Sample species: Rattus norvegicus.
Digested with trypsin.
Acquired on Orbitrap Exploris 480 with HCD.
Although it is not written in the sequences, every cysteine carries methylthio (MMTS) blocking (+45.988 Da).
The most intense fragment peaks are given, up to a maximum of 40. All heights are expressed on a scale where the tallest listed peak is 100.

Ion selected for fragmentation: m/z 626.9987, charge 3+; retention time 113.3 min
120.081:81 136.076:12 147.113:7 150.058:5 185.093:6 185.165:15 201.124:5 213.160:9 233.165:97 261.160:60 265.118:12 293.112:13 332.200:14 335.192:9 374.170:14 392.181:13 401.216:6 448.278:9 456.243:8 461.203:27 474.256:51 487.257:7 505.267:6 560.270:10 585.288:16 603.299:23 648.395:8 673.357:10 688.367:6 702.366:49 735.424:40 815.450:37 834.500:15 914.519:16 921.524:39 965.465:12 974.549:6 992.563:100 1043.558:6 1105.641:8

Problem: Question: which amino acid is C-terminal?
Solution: Lysine (K).

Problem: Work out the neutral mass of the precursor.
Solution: The expression (m/z − 1.00728) × 3 evaluates to 1877.974 Da.

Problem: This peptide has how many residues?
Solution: The peptide has 16 residues.

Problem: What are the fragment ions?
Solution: y1 +K at 147.113, y4 +PTE at 474.256, y5 +E at 603.299, y6 +V at 702.366, y7 +L at 815.450, y8 +V at 914.519, y9 +E at 1043.558, b2 +EY at 293.112, b3 +V at 392.181, b4 +L at 505.267, b8 at 965.465, y4-H2O at 456.243, y5-H2O at 585.288, b3-H2O at 374.170, b4-H2O at 487.257, a2 at 265.118, int PS at 185.093, int VL-CO at 185.165, int VL at 213.160, int PSFE at 461.203, int PSFEV at 560.270, int PSFEVL at 673.357, immonium F at 120.081, immonium Y at 136.076

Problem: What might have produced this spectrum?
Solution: EYVLPSFEVLVEPTEK
Assignment confidence: 99%
Likely also present: FLASVSTVLTSK [z=2] - b2 at 261.160, y3 at 335.192, y4 at 448.278, y6 at 648.395, y7 at 735.424, y9 at 921.524, y10 at 992.563, y11 at 1105.641